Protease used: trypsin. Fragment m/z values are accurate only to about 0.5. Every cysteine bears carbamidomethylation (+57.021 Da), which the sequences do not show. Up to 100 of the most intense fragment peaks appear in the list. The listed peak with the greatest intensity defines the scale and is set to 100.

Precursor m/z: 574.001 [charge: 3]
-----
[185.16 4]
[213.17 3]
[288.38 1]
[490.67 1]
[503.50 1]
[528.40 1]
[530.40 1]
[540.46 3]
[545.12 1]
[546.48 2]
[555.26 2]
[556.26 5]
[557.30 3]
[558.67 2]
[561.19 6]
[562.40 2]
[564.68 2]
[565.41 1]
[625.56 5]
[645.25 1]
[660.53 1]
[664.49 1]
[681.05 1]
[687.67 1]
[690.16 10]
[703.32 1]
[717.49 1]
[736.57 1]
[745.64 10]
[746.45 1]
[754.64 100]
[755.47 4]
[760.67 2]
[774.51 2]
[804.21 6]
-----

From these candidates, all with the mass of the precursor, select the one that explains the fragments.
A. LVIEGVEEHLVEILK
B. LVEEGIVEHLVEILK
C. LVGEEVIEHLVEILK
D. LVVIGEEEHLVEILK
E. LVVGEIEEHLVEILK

Which one? B, LVEEGIVEHLVEILK.

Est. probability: 99%
Fragment matches: y13^2 (754.64) | y13-18^2 (745.64) | y12^2 (690.16) | y14^2 (804.21) | y11^2 (625.56) | a2 (185.16) | b2 (213.17) | y9^2 (540.46)